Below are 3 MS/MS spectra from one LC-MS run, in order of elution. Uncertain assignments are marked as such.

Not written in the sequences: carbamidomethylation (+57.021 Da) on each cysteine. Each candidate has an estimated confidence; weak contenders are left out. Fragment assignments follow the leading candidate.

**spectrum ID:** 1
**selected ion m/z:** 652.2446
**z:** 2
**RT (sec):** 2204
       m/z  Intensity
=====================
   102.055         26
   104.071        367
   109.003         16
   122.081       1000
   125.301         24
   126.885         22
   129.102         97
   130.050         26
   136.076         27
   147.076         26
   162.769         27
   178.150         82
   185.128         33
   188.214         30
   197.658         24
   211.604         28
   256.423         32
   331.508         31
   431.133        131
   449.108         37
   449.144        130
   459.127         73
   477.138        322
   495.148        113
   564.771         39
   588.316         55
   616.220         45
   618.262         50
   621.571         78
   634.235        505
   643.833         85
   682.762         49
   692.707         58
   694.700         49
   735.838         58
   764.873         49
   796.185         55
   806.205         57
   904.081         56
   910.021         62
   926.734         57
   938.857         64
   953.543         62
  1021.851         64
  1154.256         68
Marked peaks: none made
Rank 1: no reliable match

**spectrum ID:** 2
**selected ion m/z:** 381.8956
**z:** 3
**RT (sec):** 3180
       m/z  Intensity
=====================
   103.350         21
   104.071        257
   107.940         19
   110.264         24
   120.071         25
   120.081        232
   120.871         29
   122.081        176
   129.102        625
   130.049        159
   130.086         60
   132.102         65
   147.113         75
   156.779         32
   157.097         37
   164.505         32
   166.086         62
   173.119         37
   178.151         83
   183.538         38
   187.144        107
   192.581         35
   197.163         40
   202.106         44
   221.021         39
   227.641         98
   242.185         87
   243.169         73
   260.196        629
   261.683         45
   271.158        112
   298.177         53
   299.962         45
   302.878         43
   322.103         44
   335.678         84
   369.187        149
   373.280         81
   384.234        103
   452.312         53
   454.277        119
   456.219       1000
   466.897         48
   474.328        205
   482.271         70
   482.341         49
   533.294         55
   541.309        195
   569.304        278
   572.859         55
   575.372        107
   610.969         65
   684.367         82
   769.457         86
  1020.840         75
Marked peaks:
132.102 y1
157.097 a2
187.144 y3 2+
242.185 y2-H2O
243.169 y2-NH3
260.196 y2
335.678 b6 2+
369.187 internal-PRD
373.280 y3
456.219 b4
474.328 y4
482.271 internal-PRDI
541.309 a5
569.304 b5
575.372 y5
684.367 internal-PRDITT
Rank 1: SPRDITTIKL (confident, 98%)
Molecular formula: C50H90N14O16
Intensity explained: 50%
Organism: Homo sapiens
Stretches of unproven order: S1-D4

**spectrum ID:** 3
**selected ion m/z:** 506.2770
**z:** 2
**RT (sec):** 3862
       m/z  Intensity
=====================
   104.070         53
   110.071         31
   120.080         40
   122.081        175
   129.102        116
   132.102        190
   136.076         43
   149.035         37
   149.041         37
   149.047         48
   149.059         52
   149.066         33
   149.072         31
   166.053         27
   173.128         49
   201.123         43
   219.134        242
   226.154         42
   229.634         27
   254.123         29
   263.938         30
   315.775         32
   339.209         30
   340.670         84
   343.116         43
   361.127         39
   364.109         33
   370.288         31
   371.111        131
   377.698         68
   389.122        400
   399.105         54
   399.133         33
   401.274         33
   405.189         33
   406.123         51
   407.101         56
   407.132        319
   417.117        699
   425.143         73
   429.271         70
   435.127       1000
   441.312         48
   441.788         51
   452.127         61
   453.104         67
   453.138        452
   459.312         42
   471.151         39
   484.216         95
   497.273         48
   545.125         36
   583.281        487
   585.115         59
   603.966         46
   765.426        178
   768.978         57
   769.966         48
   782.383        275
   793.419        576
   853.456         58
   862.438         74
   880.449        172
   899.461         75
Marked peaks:
132.102 y1
201.123 y2-H2O
219.134 y2
340.670 b6 2+
429.271 y4
484.216 b4
497.273 parent-H2O 2+
583.281 b5
765.426 a7
793.419 b7
862.438 b8-H2O
880.449 b8
Rank 1: RPDDVPLSL (fairly confident, 90%)
Molecular formula: C44H74N12O15
Intensity explained: 29%
Organism: Homo sapiens
Stretches of unproven order: R1-D4

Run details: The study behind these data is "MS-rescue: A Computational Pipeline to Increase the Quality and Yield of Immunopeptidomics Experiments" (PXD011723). Organism of origin: Homo sapiens. Immunopeptidomics of the Jurkat T-cell leukemia line, in which HLA class I peptides were isolated after cell lysis with different detergents at concentrations above or below their critical micelle concentration. The data serve to test a computational pipeline that refines peptide-spectrum assignment using the HLA allele binding specificities of the cell line. Sample preparation did not include digestion with a protease. Which instrument? Orbitrap Fusion Lumos.